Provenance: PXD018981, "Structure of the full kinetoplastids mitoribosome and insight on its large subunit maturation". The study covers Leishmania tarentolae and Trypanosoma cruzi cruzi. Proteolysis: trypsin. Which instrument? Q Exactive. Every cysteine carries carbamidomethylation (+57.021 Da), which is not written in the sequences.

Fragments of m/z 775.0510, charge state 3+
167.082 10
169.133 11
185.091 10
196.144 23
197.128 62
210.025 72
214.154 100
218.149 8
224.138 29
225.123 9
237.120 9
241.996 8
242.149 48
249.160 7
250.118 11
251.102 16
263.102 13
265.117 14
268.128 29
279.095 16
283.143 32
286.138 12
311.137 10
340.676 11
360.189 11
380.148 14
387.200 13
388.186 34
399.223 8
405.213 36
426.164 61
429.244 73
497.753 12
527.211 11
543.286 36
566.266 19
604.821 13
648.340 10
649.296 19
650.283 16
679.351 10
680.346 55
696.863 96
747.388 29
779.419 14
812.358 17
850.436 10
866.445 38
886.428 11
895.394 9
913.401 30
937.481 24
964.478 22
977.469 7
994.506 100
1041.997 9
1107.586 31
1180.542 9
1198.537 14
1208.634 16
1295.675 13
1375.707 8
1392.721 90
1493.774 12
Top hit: QLYFDYTPSTLGASVHNPNAK (high)
Mods: none; Molecular formula: C105H155N27O33; Calculated mass: 2322.1281 Da; Error: +1.3 ppm; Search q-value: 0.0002
Marked peaks: int(PS-H2O) at 167.082 | int(PS) at 185.091 | a2 at 214.154 | y2 at 218.149 | b2-H2O at 224.138 | b2-NH3 at 225.123 | b2 at 242.149 | int(DY-CO) at 251.102 | int(FD) at 263.102 | int(YT) at 265.117 | int(TPS-H2O) at 268.128 | int(DY) at 279.095 | int(YF-CO) at 283.143 | int(TPS) at 286.138 | int(YF) at 311.137 | y6^2+ at 340.676 | b3-H2O at 387.200 | b3-NH3 at 388.186 | int(PSTL) at 399.223 | b3 at 405.213 | int(YFD) at 426.164 | y4 at 429.244 | y10^2+ at 497.753 | int(FDYT) at 527.211 | y5 at 543.286 | y12^2+ at 604.821 | y13^2+ at 648.340 | b5-H2O at 649.296 | b5-NH3 at 650.283 | y6 at 680.346 | y14^2+ at 696.863 | y15^2+ at 747.388 | y7 at 779.419 | b6-H2O at 812.358 | y8 at 866.445 | y17^2+ at 886.428 | b7-H2O at 913.401 | y9 at 937.481 | y10-NH3 at 977.469 | y10 at 994.506 | y11 at 1107.586 | b10-H2O at 1198.537 | y12 at 1208.634 | y13 at 1295.675 | y14 at 1392.721 | y15 at 1493.774